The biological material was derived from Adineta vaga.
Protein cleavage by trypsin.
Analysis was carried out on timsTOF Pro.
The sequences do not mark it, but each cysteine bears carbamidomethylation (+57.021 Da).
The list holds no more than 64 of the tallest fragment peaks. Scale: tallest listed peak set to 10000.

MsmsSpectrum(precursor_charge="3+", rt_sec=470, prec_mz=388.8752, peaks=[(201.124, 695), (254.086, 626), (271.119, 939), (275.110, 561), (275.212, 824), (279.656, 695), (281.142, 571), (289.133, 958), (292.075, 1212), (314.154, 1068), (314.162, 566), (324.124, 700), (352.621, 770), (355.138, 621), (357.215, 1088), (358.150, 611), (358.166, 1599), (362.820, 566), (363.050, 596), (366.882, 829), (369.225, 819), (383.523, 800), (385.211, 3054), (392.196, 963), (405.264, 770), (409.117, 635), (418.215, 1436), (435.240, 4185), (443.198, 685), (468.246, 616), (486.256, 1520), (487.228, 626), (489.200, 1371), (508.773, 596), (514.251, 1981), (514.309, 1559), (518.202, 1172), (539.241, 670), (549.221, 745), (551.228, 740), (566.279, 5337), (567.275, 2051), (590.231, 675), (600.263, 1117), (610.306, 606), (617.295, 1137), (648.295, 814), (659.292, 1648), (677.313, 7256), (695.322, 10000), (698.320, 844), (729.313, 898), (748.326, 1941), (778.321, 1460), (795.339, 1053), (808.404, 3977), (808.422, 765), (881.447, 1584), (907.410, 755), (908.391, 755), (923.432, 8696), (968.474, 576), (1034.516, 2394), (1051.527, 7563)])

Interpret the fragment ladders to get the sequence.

Precursor m/z = 388.8752, charge = 3+, neutral mass = 1163.604 Da.

The y ions, taken from the C-terminus, build up from water plus a proton (19.018):
y2 275.212: +256.194 = possibly K + K
y3 435.240: +160.028 = C(+57.02)
y4 566.279: +131.039 = M
y5 695.322: +129.043 = E
y6 808.404: +113.082 = L/I
y7 923.432: +115.028 = D
y8 1051.527: +128.095 = K
Last y ion to MH+: 113.08 = L/I

That gives LKDLEMC{256.194}; these steps do not settle the rest. Any L could be I.

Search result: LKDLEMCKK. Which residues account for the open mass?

KK weighs 256.190, for the gap of 256.194.
Peptide mass: 1163.604 Da (calculated).

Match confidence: almost certain, 99%
Marked peaks:
m/z 275.212: y2
m/z 289.133: CK internal
m/z 357.215: b3
m/z 418.215: y3-NH3
m/z 435.240: y3
m/z 486.256: KDLE internal
m/z 489.200: DLEM internal
m/z 566.279: y4
m/z 677.313: y5-H2O
m/z 695.322: y5
m/z 808.404: y6
m/z 923.432: y7
m/z 1051.527: y8